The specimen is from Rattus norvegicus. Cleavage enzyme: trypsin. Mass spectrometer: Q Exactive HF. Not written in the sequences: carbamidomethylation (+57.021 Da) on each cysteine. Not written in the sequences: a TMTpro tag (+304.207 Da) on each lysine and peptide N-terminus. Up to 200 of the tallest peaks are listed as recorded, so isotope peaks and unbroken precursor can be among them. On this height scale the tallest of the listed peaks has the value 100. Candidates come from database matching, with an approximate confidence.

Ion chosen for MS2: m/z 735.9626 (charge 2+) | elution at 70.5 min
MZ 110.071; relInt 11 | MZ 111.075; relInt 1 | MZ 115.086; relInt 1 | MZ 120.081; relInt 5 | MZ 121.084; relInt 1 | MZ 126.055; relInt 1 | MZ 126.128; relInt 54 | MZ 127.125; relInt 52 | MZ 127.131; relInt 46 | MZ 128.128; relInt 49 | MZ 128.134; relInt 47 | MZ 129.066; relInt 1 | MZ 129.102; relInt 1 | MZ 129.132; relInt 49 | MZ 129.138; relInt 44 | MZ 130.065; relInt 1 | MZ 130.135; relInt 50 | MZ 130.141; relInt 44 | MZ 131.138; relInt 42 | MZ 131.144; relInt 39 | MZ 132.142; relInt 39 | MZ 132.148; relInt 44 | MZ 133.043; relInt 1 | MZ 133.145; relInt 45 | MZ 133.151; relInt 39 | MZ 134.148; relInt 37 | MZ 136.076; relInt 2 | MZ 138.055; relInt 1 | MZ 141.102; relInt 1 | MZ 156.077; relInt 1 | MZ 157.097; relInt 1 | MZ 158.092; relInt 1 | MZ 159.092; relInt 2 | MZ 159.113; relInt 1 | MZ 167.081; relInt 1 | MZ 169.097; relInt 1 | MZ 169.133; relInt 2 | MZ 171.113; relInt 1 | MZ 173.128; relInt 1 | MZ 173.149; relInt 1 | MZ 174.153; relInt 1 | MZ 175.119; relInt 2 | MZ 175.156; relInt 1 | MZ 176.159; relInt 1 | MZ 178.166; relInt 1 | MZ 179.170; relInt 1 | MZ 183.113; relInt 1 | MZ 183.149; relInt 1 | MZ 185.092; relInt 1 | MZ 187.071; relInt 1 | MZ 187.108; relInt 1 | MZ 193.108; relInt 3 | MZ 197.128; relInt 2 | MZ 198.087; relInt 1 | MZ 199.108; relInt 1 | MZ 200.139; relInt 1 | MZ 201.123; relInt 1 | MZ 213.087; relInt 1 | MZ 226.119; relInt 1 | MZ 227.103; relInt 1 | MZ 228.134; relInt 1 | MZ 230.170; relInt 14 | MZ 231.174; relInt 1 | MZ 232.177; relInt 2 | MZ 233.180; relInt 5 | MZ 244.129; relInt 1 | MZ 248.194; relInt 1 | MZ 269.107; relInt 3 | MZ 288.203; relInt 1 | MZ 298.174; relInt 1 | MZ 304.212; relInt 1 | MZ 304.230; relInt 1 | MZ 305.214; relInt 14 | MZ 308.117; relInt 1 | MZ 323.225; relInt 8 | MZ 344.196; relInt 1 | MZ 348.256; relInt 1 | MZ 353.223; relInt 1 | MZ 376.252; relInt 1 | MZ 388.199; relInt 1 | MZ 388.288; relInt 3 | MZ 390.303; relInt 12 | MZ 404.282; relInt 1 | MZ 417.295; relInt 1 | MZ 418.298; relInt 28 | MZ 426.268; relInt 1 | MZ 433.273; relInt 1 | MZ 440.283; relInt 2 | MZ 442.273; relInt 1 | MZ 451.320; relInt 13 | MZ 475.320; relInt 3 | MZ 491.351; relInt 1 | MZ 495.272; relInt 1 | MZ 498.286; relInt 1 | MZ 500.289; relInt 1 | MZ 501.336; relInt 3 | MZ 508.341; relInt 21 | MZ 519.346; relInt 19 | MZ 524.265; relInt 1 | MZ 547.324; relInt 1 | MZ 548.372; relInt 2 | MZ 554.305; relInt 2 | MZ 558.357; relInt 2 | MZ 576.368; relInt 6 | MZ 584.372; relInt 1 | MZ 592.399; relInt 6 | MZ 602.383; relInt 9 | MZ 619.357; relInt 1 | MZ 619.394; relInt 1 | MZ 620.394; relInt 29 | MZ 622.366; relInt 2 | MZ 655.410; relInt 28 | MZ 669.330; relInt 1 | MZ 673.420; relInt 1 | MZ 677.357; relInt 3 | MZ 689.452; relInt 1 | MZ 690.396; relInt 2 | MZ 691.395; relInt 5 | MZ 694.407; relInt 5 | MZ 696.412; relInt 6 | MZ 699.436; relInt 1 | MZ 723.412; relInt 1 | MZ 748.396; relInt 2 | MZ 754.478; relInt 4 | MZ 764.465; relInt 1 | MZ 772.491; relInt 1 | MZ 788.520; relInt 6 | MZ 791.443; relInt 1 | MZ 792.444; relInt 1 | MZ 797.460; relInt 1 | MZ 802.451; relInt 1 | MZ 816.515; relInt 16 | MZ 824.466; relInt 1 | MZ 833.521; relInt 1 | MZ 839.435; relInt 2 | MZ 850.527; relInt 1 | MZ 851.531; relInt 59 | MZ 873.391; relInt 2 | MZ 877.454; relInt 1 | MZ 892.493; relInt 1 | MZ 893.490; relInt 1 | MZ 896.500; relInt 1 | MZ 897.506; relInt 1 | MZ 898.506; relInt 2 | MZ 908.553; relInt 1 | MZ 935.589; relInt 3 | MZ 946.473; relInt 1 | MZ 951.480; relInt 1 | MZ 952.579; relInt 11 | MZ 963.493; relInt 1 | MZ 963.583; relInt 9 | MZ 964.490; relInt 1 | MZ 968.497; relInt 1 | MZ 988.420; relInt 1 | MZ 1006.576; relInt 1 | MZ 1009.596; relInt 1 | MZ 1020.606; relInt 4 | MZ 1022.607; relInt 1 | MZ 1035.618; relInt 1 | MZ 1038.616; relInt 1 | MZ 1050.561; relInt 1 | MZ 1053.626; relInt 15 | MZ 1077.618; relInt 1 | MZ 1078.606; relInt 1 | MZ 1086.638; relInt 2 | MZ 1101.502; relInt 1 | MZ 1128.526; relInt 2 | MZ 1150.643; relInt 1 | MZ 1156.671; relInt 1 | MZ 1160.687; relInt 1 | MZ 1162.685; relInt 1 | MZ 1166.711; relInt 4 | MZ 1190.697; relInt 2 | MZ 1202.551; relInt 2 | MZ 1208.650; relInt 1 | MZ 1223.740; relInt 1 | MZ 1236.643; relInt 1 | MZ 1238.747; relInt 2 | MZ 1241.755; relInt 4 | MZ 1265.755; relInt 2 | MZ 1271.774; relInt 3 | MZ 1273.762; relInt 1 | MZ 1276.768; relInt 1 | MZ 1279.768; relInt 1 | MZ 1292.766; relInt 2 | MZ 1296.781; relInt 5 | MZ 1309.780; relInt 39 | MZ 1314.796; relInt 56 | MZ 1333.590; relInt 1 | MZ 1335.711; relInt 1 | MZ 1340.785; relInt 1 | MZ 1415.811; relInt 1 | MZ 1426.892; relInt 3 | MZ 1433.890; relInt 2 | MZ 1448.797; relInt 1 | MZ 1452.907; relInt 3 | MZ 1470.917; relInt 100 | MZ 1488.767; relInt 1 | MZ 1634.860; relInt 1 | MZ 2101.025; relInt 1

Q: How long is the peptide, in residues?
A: Length: 8 residues.

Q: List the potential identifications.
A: LTTPVFGK
Conf.: very strong, 99%
Next best: none

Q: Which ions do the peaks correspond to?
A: 1470.917 = precursor+, 851.531 = y5+, 126.128 = tag reporter, 127.125 = tag reporter, 130.135 = tag reporter, 129.132 = tag reporter, 128.128 = tag reporter, 128.134 = tag reporter, 127.131 = tag reporter, 133.145 = tag reporter, 130.141 = tag reporter, 129.138 = tag reporter, 132.148 = tag reporter, 131.138 = tag reporter, 131.144 = tag reporter, 132.142 = tag reporter, 133.151 = tag reporter, 134.148 = tag reporter, 620.394 = b3+, 655.410 = y3+, 418.298 = b1+, 508.341 = y2+, 519.346 = b2+, 816.515 = b5+, 1053.626 = y7+, 305.214 = intact tag, 451.320 = y1+, 390.303 = a1+, 952.579 = y6+, 602.383 = b3-H2O+, 963.583 = b6+, 592.399 = a3+, 788.520 = a5+, 120.081 = imm. F, 1020.606 = b7+, 754.478 = y4+, 935.589 = a6+, 501.336 = b2-H2O+, 169.133 = int. PV-CO, 197.128 = int. PV, 491.351 = a2+, 699.436 = b4-H2O+, 426.268 = y5++, 344.196 = int. PVF, 298.174 = int. TPV, 199.108 = int. TP, 1035.618 = y7-H2O+, 121.084 = imm. F isotope, 171.113 = int. TP-CO

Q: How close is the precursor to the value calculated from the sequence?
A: The calculated m/z is 735.9624, so the error is +0.2 ppm.

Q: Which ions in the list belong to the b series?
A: b1, b2, b3, b5, b6 and b7.